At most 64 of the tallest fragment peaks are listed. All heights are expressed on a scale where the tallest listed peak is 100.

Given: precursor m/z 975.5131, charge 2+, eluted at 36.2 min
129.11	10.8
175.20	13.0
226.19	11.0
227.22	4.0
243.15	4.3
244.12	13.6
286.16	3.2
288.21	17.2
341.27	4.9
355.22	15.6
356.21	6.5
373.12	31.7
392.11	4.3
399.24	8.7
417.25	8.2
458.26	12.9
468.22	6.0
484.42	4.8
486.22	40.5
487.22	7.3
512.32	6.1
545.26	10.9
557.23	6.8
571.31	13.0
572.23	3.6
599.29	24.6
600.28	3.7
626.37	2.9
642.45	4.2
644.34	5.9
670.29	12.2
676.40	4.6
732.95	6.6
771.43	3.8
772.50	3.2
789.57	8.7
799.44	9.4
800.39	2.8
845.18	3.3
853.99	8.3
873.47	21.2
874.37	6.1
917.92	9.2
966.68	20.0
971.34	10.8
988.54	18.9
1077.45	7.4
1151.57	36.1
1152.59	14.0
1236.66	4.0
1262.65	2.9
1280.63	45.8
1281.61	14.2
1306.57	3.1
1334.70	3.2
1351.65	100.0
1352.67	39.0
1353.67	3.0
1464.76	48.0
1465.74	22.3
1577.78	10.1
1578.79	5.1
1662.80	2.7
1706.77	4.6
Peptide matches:
1. DKEIIAEYDTQVKEIR (high)
Elemental formula: C85H140N22O30; Calculated monoisotopic mass: 1949.0106 Da; Error: +0.6 ppm; Matched intensity: 90%; Backbone bonds with an ion: 14 of 15; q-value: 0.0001; Species: Mus musculus; Residues whose order the peaks leave open: T10-Q11
Ions assigned:
1351.65: y_11
1464.76: y_12
1280.63: y_10
486.22: b_4
1352.67: y_11 13C
1151.57: y_9
373.12: b_3
599.29: b_5
1465.74: y_12 13C
873.47: y_7
966.68: prec-H2O²⁺
988.54: y_8
288.21: y_2
355.22: b_3-H2O
1281.61: y_10 13C
1152.59: y_9 13C
244.12: b_2
571.31: a_5
175.20: y_1
458.26: a_4
670.29: b_6
226.19: b_2-H2O
545.26: y_4
1577.78: y_13
799.44: b_7
917.92: y_15²⁺
399.24: y_3-H2O
789.57: y_13²⁺
853.99: y_14²⁺
417.25: y_3
1077.45: b_9
487.22: b_4 13C
732.95: y_12²⁺
874.37: y_7 13C
468.22: b_4-H2O
644.34: y_5
1578.79: y_13 13C
1706.77: y_14
676.40: y_11²⁺
642.45: a_6
771.43: a_7
600.28: b_5 13C
1334.70: y_11-NH3
1306.57: b_11
1262.65: y_10-H2O
626.37: y_5-H2O
800.39: b_7 13C
1662.80: b_14

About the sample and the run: The sample analysed here came from Mus musculus. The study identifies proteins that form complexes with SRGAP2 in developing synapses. Recorded for this sample: strain: Swiss; material: brain synaptic membrane fraction; time: postnatal day 15; extract: co-immunoprecipitation, on-bead tryptic digest. Digestion: trypsin. Instrument: Orbitrap Fusion; fragmentation: HCD. Low-resolution MS/MS; allow 0.5 m/z on fragment masses.